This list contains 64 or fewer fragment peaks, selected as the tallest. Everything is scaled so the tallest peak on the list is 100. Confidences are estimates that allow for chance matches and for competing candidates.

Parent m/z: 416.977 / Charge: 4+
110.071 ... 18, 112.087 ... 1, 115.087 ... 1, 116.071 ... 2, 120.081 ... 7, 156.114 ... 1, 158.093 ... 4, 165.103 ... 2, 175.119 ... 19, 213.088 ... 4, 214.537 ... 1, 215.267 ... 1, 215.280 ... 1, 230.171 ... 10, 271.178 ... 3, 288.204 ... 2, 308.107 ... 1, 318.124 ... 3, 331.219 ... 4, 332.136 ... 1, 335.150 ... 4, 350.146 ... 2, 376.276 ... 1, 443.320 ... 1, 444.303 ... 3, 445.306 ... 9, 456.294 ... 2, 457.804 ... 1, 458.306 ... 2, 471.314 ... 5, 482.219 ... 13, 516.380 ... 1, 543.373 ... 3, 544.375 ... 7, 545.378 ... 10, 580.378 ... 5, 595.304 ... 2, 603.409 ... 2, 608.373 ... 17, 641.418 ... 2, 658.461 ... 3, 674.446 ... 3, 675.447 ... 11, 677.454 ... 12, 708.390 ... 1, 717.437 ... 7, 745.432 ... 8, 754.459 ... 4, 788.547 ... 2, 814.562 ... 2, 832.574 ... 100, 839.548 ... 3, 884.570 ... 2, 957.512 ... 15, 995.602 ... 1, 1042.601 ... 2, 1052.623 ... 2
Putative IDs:
#1 [Acetyl]-AK[TMT6plex]HHPDLIFC[Carbamidomethyl]R, probability 0.99
Modifications: acetylation on the N-terminus, a TMT 6/10/11-plex tag on K2 and carbamidomethylation on C10 | Explained intensity: 40% | Taxon: Homo sapiens | Precursor neutral mass: 1663.879 Da | Order not fixed by the main ion series: A1-K2, P5-D6
Peak annotations:
| m/z | ion |
|---|---|
| 175.119 | y_1 |
| 335.150 | y_2 |
| 482.219 | y_3 |
| 595.304 | y_4 |
| 708.390 | y_5 |
| 471.314 | b_2 |
| 608.373 | b_3 |
| 745.432 | b_4 |
| 957.512 | b_6 |
| 158.093 | y_1-NH3 |
| 318.124 | y_2-NH3 |
| 443.320 | a_2 |
| 580.378 | a_3 |
| 717.437 | a_4 |
| 350.146 | int(HPD) |
| 110.071 | H immonium |
| 112.087 | R-NH3 immonium |
| 120.081 | F immonium |
| 230.171 | cleaved tag |

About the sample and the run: The sample was sourced from Homo sapiens. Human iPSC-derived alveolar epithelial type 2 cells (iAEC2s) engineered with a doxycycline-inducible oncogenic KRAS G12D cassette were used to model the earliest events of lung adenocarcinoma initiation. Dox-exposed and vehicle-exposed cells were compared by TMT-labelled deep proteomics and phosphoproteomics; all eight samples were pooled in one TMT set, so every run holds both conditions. Experimental condition: strain: iPSC line with NKX2-1 GFP and SFTPC tdTomato reporters; material: iPSC-derived alveolar epithelial type 2 cells; genotype: doxycycline-inducible KRAS G12D in AAVS1; extract: whole proteome; tmt mix: doxycycline vs vehicle. Enzyme: trypsin. What were the spectra measured on? Q Exactive HF-X. The software merged each recognised isotope cluster into one peak at charge 1.